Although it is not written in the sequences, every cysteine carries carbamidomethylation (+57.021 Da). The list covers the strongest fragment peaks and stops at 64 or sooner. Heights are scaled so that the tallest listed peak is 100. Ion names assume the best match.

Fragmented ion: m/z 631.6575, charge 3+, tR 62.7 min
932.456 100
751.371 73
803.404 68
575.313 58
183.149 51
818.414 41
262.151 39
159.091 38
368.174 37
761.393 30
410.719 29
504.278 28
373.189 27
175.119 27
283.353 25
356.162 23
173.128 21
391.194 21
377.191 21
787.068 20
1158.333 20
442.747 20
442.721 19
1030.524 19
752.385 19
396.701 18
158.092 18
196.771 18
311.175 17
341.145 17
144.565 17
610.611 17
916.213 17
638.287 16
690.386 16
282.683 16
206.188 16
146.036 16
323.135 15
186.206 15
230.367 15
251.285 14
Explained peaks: 175.119 y1, 262.151 y2, 391.194 y3, 504.278 y4, 575.313 y5, 761.393 y6, 818.414 y7, 932.456 y8, 638.287 b5, 751.371 b6, 158.092 y1-NH3, 377.191 b3-NH3, 159.091 immonium W
Best match: HKQEDIPINGWAIESR, 99%
PTMs: none | Calculated mass: 1891.9541 Da | Precursor error: -1.8 ppm | Matched intensity: 44% | Bonds covered: 10 of 15 | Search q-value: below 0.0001 | Protein match: Propionyl-CoA carboxylase alpha chain, mitochondrial (pcca, A0A8C4IAB3) | Neutral mass: 1891.951 Da | Order not shown by the fragments: H1-D5, P7-I8

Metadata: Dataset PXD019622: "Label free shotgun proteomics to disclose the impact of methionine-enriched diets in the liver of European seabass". Sample from Dicentrarchus labrax. Recorded for this sample: material: liver; time: 85 days of feeding. The peptides come from proteins digested with trypsin. MS used: Q Exactive.